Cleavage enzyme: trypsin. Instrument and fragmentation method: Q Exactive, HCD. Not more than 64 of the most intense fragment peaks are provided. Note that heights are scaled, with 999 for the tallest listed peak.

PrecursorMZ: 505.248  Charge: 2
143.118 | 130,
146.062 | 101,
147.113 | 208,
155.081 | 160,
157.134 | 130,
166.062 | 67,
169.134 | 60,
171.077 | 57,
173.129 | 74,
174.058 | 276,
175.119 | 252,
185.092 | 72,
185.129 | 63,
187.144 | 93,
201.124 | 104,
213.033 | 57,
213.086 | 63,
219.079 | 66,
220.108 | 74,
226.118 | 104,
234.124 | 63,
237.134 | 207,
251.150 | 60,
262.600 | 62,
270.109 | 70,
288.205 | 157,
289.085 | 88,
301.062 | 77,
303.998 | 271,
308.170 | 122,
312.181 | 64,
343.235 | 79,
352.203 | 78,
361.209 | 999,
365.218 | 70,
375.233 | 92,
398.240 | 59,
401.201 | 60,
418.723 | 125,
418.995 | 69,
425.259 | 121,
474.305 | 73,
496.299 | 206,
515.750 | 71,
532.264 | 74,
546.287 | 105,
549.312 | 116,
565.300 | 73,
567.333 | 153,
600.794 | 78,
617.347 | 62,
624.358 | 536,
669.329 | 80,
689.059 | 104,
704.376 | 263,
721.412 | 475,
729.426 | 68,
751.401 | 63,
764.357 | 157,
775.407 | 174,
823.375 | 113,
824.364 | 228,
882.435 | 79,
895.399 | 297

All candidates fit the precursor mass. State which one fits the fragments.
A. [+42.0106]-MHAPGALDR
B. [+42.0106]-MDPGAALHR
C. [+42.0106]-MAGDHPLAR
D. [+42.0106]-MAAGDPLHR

Best fit: B

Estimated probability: 99%
Fragment matches: 361.209 y(7)(2+), 624.358 y(6), 721.412 y(7), 174.058 b(1), 175.119 y(1), 496.299 y(4), 155.081 internal-PG, 567.333 y(5), 157.134 internal-AL-CO, 418.723 y(8)(2+), 425.259 y(3), 226.118 internal-PGA, 146.062 a(1), 289.085 b(2), 185.092 internal-DP-CO, 270.109 internal-DPG, 312.181 y(2), 185.129 internal-AL, 213.086 internal-DP, 251.150 internal-LH